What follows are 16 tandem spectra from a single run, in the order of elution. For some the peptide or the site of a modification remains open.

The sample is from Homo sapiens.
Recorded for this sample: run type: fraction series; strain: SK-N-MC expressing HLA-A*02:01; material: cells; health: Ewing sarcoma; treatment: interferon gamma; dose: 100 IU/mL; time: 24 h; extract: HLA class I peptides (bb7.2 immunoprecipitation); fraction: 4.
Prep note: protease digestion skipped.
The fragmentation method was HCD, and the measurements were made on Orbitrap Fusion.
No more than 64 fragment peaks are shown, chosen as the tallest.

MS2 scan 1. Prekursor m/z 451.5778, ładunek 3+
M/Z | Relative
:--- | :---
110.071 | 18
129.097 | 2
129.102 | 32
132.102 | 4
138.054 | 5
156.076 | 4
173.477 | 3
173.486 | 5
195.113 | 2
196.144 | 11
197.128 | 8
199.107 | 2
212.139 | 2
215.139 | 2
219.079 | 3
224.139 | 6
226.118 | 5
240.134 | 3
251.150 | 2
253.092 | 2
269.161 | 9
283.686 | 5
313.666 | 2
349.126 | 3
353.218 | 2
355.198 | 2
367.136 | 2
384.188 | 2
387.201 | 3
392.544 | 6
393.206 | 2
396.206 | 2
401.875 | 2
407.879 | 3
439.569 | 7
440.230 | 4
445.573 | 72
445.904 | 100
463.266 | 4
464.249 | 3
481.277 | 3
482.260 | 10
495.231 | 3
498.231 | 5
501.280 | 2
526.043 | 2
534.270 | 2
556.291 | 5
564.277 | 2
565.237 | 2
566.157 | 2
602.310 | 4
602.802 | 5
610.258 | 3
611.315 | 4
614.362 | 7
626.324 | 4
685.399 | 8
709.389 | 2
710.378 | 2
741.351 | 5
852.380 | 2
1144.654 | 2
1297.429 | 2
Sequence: QLKEIDKNDHL
Estimated probability: 99%
Mass error: +1.5 ppm | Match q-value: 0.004 | Organism: Homo sapiens | Precursor neutral mass: 1351.712 Da
Peak labels:
imm. H 110.071
y1 132.102
b2-H2O 224.139
y2-H2O 251.150
internal-DH 253.092
y2 269.161
y5++ 313.666
b3-NH3 353.218
b6-H2O++ 355.198
internal-NDH 367.136
y3 384.188
precursor-H2O+++ 445.573
precursor-NH3+++ 445.904
b4-H2O 481.277
b4-NH3 482.260
internal-KNDH 495.231
y4 498.231
b9-NH3++ 534.270
y9++ 556.291
b10-H2O++ 602.310
b10-NH3++ 602.802
b10++ 611.315
y5 626.324
b6-H2O 709.389
b6-NH3 710.378
y6 741.351

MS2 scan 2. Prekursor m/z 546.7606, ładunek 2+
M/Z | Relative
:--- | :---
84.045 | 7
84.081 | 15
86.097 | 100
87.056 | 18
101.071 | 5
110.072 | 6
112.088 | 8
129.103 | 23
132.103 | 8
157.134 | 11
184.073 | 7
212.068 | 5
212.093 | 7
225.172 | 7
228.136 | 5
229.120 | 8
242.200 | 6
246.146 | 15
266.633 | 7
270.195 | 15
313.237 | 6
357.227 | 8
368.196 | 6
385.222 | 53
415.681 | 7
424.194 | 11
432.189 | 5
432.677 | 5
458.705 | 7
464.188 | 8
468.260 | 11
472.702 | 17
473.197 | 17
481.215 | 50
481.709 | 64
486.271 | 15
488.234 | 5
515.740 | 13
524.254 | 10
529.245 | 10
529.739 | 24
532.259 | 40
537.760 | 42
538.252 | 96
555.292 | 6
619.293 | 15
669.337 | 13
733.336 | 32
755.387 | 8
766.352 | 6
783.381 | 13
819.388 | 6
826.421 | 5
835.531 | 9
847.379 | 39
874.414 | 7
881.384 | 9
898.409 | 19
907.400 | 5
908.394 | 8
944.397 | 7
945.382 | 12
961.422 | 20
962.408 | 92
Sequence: RLDM[Oxidation]SNNNL
Estimated probability: 99%
Mass error: +3.4 ppm | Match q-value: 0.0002 | Organism: Homo sapiens | Precursor neutral mass: 1091.507 Da
Peak labels:
imm. L/I 86.097
imm. N 87.056
imm. R-NH3 112.088
y1 132.103
y2-H2O 228.136
y2-NH3 229.120
a2 242.200
y2 246.146
b4++ 266.633
b2 270.195
a3 357.227
b3-NH3 368.196
b3 385.222
b7-NH3++ 415.681
b7++ 424.194
b4-CH4SO 468.260
b8-NH3++ 472.702
b8++ 481.215
b4 532.259
precursor-H2O++ 537.760
precursor-NH3++ 538.252
b5-CH4SO 555.292
b5 619.293
b6-CH4SO 669.337
b6 733.336
b7-CH4SO 783.381
a7 819.388
b7 847.379
b8-NH3 944.397
b8 961.422

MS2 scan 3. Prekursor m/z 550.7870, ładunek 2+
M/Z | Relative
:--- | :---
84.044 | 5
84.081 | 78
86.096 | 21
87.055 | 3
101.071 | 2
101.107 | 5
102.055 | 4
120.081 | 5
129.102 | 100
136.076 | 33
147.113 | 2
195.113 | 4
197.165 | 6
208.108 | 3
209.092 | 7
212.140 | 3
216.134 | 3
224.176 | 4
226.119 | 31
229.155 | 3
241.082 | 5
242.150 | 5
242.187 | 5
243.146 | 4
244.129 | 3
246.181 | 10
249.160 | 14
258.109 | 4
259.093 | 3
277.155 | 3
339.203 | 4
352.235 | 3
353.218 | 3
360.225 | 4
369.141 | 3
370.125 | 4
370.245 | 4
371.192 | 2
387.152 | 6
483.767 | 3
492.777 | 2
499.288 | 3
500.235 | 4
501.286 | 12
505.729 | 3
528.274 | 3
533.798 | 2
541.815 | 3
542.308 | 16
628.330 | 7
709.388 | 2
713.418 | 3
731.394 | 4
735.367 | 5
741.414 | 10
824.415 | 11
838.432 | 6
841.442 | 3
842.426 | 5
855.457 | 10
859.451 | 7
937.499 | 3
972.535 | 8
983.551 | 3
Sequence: YLDKEFSKA
Estimated probability: 65%
Lower-ranked matches: YIDFVPYIA (confidence 20%)
More than one sequence is compatible with the scan.
Precursor neutral mass: 1099.559 Da
Peak labels, assuming the first:
imm. E-H2O 84.044
imm. K-NH3 84.081
imm. L/I 86.096
imm. K 101.107
imm. E 102.055
imm. F 120.081
imm. Y 136.076
a2 249.160
b2 277.155
y6 709.388
y7 824.415
y8 937.499
Probably co-isolated: KLQEELNKV/2 at m/z 550.82, with b2 242.187, y2 246.181, y3 360.225, b3 370.245, b4 499.288, b5 628.330, y6 731.394, b6 741.414, b7 855.457, y7 859.451, y8 972.535, b8 983.551

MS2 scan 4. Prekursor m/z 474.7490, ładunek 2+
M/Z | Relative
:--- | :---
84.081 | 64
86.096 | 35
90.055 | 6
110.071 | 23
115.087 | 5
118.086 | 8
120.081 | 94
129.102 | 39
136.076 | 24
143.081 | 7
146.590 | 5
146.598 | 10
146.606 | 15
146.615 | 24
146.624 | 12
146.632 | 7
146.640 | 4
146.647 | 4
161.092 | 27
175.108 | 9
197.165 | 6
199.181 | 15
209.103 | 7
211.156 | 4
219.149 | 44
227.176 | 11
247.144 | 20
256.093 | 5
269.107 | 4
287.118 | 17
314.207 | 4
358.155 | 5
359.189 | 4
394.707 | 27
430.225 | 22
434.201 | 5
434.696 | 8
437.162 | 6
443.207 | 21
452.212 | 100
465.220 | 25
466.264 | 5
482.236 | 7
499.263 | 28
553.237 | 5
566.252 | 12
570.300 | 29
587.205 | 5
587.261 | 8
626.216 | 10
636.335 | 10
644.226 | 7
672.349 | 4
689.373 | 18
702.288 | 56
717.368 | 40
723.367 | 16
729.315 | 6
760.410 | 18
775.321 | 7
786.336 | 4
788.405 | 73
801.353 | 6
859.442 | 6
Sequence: RVQDAFAAA
Estimated probability: 85%
Mass error: +1.0 ppm | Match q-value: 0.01 | Organism: Homo sapiens | Precursor neutral mass: 947.483 Da
Peak labels:
y1 90.055
imm. F 120.081
y2-H2O 143.081
y2 161.092
b6++ 359.189
b7++ 394.707
b8++ 430.225
b4-NH3 482.236
b4 499.263
b5 570.300
a6 689.373
b6 717.368
a7 760.410
b7 788.405
b8 859.442

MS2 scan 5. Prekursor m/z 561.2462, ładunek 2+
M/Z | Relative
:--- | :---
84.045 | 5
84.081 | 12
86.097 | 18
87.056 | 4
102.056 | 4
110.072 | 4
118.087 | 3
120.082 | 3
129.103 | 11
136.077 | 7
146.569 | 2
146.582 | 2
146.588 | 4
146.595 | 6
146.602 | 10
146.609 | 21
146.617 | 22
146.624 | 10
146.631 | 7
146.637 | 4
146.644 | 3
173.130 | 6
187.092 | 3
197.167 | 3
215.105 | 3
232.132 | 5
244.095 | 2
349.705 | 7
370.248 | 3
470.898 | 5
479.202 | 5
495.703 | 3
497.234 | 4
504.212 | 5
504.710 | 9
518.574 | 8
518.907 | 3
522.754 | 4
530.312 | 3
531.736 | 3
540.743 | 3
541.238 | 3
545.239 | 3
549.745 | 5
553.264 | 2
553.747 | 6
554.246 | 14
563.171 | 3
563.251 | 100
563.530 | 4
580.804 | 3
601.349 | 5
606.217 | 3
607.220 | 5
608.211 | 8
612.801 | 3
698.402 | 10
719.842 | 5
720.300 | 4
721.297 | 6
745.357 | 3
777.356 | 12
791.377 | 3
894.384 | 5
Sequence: no reliable match
Precursor neutral mass: 1120.478 Da

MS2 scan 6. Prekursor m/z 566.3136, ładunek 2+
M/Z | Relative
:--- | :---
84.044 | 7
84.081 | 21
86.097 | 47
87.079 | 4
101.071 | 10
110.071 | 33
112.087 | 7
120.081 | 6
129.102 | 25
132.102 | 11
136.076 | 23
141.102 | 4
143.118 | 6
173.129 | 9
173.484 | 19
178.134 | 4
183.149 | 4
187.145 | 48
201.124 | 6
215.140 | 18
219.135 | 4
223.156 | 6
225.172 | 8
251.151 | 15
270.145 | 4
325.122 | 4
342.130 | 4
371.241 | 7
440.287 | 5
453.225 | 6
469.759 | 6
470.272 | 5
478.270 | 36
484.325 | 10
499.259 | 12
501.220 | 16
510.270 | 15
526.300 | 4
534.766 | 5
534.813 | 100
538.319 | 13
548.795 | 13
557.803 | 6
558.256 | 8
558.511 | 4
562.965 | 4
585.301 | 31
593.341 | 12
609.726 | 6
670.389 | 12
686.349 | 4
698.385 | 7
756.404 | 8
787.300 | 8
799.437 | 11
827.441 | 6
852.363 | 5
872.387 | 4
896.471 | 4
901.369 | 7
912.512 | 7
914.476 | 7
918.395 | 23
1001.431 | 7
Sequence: unassigned
Precursor neutral mass: 1130.613 Da

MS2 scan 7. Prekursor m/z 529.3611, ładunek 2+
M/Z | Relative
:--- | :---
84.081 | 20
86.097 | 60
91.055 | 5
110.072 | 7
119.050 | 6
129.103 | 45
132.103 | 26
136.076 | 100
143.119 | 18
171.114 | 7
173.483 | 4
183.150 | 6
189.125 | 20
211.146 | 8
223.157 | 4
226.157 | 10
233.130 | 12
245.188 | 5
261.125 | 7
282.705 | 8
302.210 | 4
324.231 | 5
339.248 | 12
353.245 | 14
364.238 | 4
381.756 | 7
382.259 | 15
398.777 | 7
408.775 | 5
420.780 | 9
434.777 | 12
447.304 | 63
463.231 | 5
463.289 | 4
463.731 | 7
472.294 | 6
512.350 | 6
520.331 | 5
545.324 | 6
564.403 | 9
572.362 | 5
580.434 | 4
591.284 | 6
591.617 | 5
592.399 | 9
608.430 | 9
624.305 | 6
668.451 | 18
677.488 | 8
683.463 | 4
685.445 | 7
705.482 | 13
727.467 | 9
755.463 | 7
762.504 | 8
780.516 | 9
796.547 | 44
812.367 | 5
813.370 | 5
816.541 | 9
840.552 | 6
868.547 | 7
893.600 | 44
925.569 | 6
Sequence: KLPKAFKII
Estimated probability: 90%
Mass error: +1.6 ppm | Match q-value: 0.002 | Organism: Homo sapiens | Precursor neutral mass: 1056.708 Da
Peak labels:
imm. K-NH3 84.081
imm. L/I 86.097
y1 132.103
y2 245.188
y7++ 408.775
b6 685.445
y7 816.541

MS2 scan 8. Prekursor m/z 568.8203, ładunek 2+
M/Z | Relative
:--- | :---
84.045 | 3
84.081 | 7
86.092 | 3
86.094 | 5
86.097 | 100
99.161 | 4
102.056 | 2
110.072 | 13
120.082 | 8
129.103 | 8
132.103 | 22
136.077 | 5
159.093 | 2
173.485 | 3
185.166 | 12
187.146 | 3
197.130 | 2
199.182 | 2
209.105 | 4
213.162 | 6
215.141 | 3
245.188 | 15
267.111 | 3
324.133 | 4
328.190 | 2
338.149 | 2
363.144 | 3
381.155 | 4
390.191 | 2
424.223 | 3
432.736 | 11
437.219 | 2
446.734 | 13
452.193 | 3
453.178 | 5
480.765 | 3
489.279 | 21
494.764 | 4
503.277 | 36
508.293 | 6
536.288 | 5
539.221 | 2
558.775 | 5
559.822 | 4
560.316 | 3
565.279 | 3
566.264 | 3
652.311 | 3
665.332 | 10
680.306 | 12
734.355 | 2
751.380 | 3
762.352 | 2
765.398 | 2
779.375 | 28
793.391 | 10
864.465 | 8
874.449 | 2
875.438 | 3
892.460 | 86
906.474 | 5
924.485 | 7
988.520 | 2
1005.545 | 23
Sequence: not identified
Precursor neutral mass: 1135.626 Da

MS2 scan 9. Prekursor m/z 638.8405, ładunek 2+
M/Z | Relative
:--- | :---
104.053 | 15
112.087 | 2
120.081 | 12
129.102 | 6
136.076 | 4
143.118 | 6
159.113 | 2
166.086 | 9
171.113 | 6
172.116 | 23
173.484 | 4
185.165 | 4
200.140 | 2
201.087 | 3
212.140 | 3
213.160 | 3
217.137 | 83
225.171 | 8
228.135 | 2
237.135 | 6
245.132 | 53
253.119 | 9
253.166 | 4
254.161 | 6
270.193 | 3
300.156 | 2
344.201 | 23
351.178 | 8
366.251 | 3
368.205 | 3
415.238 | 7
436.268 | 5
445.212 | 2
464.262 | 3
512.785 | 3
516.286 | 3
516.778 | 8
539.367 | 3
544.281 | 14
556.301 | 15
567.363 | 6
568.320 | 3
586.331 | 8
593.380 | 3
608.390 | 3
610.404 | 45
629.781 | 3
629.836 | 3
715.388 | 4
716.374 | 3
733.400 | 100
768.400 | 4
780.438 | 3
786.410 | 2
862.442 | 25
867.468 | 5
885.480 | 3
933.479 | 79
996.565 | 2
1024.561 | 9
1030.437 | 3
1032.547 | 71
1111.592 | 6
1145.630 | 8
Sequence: MLVAEPRNLSF
Estimated probability: 99%
Mass error: +1.5 ppm | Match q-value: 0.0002 | Organism: Homo sapiens | Precursor neutral mass: 1275.666 Da
Peak labels:
imm. M 104.053
imm. R-NH3 112.087
imm. F 120.081
internal-VA-CO 143.118
y1 166.086
internal-VA 171.113
internal-LV-CO 185.165
internal-NL-CO 200.140
internal-AE 201.087
internal-LV 213.160
a2 217.137
internal-NL 228.135
b2 245.132
y2 253.119
internal-PR 254.161
internal-VAE 300.156
b3 344.201
internal-PRN 368.205
b4 415.238
b9++ 512.785
a5 516.286
y9++ 516.778
b5 544.281
b10++ 556.301
internal-PRNLS 568.320
precursor-H2O++ 629.836
y6-H2O 715.388
y6-NH3 716.374
y6 733.400
y7 862.442
y8 933.479
a9 996.565
b9 1024.561
y9 1032.547
b10 1111.592
y10 1145.630

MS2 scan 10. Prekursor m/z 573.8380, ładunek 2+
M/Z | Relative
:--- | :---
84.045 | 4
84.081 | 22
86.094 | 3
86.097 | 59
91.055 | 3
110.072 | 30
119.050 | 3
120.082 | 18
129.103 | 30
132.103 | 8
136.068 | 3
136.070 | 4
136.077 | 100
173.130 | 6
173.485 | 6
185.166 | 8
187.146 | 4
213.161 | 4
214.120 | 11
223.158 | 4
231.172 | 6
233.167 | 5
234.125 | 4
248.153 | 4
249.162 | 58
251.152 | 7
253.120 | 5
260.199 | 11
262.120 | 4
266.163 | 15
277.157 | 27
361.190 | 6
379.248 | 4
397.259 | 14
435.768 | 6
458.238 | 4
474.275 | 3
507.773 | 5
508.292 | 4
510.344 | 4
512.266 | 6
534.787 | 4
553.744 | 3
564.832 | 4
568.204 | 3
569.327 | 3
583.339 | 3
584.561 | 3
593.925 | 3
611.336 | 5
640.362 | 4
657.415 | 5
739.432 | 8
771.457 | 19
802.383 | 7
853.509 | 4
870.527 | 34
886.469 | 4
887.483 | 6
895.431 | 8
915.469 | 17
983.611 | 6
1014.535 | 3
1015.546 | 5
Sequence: YLVNFLHKL
Estimated probability: 99%
Mass error: +1.5 ppm | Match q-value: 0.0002 | Organism: Homo sapiens | Precursor neutral mass: 1145.661 Da
Peak labels:
imm. K-NH3 84.081
imm. L/I 86.097
imm. H 110.072
imm. F 120.082
y1 132.103
imm. Y 136.077
internal-LV-CO 185.166
internal-LV 213.161
internal-VN 214.120
internal-LH-CO 223.158
internal-NF-CO 234.125
a2 249.162
internal-LH 251.152
y2 260.199
internal-NF 262.120
internal-HK 266.163
b2 277.157
internal-VNF 361.190
y3-H2O 379.248
y3 397.259
y7++ 435.768
internal-LVNF 474.275
b8++ 508.292
y4 510.344
internal-NFLH 512.266
precursor-H2O++ 564.832
y5 657.415
y6 771.457
y7 870.527
b7 887.483
y8 983.611

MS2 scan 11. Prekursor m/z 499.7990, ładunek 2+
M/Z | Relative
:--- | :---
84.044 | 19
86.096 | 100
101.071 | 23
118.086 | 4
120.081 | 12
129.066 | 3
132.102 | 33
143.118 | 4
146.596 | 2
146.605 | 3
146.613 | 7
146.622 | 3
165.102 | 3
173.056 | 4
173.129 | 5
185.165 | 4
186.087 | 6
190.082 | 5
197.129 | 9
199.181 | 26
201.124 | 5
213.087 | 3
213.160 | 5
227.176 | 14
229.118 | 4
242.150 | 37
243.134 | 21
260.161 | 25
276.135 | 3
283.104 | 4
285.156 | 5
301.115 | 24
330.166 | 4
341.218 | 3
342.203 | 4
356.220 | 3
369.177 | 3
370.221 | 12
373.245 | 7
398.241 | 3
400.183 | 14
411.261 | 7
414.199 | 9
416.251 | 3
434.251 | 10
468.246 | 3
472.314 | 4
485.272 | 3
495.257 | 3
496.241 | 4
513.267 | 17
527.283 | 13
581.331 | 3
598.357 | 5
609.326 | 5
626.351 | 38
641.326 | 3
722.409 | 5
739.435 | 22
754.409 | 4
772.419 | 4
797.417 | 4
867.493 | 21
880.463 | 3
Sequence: LIDGQVIQL
Estimated probability: 95%
Mass error: +2.7 ppm | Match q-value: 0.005 | Organism: Homo sapiens | Precursor neutral mass: 997.583 Da
Peak labels:
imm. Q-NH3 84.044
imm. L/I 86.096
imm. Q 101.071
y1 132.102
internal-DG 173.056
internal-VI-CO 185.165
internal-GQ 186.087
a2 199.181
internal-ID-CO 201.124
internal-VI 213.160
b2 227.176
internal-ID 229.118
y2-H2O 242.150
y2-NH3 243.134
y2 260.161
internal-GQV 285.156
internal-DGQ 301.115
internal-QVI 341.218
b3 342.203
y3-NH3 356.220
y3 373.245
internal-GQVI 398.241
internal-DGQV 400.183
internal-IDGQ 414.199
y4 472.314
b5 527.283
a6 598.357
b6-NH3 609.326
b6 626.351
b7-NH3 722.409
b7 739.435
y7-H2O 754.409
y7 772.419
b8 867.493

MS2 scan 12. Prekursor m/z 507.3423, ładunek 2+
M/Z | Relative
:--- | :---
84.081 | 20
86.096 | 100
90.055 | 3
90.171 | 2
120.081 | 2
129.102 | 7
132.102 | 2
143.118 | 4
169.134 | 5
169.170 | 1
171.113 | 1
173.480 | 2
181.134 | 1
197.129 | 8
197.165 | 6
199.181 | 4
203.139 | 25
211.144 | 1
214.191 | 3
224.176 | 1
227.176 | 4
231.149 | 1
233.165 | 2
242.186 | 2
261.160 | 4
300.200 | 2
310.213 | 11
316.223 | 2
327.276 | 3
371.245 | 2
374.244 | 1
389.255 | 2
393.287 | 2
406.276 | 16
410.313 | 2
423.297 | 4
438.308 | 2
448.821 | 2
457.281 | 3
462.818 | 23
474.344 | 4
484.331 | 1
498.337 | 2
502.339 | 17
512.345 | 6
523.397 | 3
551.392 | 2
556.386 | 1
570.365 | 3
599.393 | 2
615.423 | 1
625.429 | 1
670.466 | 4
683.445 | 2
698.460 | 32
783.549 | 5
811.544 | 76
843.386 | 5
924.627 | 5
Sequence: KIFLPVLLA
Estimated probability: 99%
Mass error: +1.5 ppm | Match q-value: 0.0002 | Organism: Homo sapiens | Precursor neutral mass: 1012.670 Da
Peak labels:
imm. K-NH3 84.081
imm. L/I 86.096
y1 90.055
imm. F 120.081
internal-PV-CO 169.134
internal-PV 197.129
internal-LL-CO 199.181
y2 203.139
internal-LP 211.144
a2 214.191
b2-H2O 224.176
internal-LL 227.176
internal-IF-CO 233.165
b2 242.186
internal-IF 261.160
b5++ 300.200
internal-LPV 310.213
y3 316.223
b3-H2O 371.245
internal-IFL 374.244
b3 389.255
b7++ 406.276
internal-LPVL 423.297
internal-FLPV 457.281
b8++ 462.818
a4 474.344
b4-H2O 484.331
precursor-H2O++ 498.337
b4 502.339
y5 512.345
b5 599.393
y6 625.429
a6 670.466
b6 698.460
a7 783.549
b7 811.544
b8 924.627

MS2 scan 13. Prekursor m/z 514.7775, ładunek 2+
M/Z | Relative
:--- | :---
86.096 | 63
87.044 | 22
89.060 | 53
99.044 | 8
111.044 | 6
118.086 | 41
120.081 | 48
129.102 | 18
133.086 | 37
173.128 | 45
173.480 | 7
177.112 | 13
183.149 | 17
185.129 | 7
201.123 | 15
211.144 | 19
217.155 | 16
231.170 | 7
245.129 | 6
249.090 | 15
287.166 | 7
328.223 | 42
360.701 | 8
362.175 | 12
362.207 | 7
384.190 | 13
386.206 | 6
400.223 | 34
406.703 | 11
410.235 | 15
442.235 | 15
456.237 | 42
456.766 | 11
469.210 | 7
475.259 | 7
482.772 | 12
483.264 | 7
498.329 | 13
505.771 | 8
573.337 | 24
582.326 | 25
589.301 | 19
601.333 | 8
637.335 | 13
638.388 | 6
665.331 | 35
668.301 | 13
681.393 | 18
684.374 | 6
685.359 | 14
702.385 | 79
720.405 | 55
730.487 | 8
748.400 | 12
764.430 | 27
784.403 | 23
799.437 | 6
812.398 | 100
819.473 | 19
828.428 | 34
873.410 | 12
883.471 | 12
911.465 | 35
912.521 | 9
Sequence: unassigned
Precursor neutral mass: 1027.540 Da
Some peaks fit a peptide that may have been co-isolated: TM[Oxidation]LLNIPLV/2 at m/z 515.31, with y1 118.086, y2 231.170, b2 249.090, y3 328.223, b3 362.175, b4 475.259, b5 589.301, b6 702.385, b7 799.437, b8 912.521

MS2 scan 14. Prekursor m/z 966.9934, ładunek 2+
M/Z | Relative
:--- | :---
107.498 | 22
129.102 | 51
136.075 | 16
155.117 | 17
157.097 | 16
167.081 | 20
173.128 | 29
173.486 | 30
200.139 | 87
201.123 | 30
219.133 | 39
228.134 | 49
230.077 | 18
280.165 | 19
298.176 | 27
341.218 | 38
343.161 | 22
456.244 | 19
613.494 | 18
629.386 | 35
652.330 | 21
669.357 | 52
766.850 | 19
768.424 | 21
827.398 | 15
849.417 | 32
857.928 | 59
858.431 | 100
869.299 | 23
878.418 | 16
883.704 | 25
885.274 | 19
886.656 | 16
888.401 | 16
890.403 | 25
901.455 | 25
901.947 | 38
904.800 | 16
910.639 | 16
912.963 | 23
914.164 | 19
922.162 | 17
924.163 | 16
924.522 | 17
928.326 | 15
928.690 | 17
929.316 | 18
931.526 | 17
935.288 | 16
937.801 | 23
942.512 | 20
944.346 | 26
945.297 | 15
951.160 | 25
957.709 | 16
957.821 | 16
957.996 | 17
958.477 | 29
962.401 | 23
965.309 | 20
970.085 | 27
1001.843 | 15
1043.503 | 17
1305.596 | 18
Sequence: not identified
Precursor neutral mass: 1931.972 Da

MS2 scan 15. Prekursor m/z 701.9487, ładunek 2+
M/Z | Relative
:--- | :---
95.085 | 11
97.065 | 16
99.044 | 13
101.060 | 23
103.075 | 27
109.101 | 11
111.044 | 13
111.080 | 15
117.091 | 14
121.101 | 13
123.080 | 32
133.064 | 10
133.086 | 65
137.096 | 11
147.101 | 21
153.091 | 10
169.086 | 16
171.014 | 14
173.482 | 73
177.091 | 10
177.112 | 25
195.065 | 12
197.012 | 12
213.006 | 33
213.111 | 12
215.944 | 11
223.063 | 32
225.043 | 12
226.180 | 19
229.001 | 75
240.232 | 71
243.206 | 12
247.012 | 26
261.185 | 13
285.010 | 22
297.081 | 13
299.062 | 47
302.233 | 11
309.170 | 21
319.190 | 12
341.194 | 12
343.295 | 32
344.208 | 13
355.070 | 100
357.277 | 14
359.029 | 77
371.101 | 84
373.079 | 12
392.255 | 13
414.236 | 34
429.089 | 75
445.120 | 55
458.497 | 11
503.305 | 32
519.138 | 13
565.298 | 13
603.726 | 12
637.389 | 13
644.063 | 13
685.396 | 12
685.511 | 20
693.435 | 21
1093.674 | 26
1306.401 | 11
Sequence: no reliable match
Precursor neutral mass: 1401.883 Da

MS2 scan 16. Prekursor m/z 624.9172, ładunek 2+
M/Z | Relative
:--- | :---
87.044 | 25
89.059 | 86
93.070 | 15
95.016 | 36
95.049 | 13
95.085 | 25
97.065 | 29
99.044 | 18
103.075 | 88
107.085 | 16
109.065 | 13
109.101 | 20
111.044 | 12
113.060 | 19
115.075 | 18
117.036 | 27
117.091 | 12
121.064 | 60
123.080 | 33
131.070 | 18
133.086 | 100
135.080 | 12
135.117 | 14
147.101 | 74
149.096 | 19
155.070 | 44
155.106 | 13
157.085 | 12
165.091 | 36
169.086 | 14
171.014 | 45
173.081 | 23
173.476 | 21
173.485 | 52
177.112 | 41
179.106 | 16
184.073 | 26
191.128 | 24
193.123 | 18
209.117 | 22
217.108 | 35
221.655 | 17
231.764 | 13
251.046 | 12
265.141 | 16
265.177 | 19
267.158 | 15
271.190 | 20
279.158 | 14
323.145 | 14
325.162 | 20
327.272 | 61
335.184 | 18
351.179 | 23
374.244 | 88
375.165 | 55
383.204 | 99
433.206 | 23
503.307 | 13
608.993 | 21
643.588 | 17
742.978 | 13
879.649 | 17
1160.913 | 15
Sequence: no confident match
Precursor neutral mass: 1247.820 Da